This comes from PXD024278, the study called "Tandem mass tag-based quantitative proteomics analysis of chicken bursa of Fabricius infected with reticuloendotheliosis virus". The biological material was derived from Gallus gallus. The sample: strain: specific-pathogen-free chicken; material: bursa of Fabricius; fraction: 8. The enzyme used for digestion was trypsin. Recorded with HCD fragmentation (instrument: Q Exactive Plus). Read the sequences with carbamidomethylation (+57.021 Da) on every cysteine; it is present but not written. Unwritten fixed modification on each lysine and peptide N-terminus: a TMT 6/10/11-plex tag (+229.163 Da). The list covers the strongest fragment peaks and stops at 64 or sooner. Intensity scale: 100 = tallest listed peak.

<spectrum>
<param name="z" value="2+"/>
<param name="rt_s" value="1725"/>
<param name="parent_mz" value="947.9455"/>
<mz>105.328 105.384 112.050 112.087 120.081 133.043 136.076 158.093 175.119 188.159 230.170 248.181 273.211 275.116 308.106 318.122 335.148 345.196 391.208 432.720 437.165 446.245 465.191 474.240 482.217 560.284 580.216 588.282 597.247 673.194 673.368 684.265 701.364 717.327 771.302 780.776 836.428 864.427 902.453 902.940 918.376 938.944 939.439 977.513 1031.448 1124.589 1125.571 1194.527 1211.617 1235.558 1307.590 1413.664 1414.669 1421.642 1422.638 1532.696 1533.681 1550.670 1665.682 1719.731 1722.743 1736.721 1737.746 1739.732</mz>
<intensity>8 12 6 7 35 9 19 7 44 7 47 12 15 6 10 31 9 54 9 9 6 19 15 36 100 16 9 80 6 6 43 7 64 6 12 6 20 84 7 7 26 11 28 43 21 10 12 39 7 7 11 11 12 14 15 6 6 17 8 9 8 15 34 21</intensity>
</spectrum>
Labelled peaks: 175.119 (y1+) | 335.148 (y2+) | 482.217 (y3+) | 597.247 (y4+) | 684.265 (y5+) | 771.302 (y6+) | 918.376 (y7+) | 1031.448 (y8+) | 1194.527 (y9+) | 1307.590 (y10+) | 1421.642 (y11+) | 1550.670 (y12+) | 345.196 (b1+) | 474.240 (b2+) | 588.282 (b3+) | 701.364 (b4+) | 864.427 (b5+) | 977.513 (b6+) | 1124.589 (b7+) | 1211.617 (b8+) | 1413.664 (b10+) | 158.093 (y1-NH3+) | 318.122 (y2-NH3+) | 465.191 (y3-NH3+) | 580.216 (y4-NH3+) | 1532.696 (y12-H2O+) | 1533.681 (y12-NH3+) | 446.245 (a2+) | 560.284 (a3+) | 673.368 (a4+) | 836.428 (a5+) | 938.944 (p-H2O++) | 939.439 (p-NH3++) | 308.106 (int FC) | 437.165 (int FSSD) | 112.087 (immonium R-NH3) | 120.081 (immonium F) | 133.043 (immonium C(cam)) | 136.076 (immonium Y) | 230.170 (intact tag) | 1414.669 (b10+ 13C) | 1422.638 (y11+ 13C)
Match: DENIYIFSSDFCR
Chance of being right: 99%
Alternative assignments: none close
Mods: only the fixed ones; Monoisotopic mass: 1893.8770 Da; Explained intensity: 82%; Backbone bonds with an ion: 12 of 12; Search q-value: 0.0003; Protein: Scavenger receptor class B member 2 (SCARB2, E1BRR6); Residues: 263-275; Protein's organism: Gallus gallus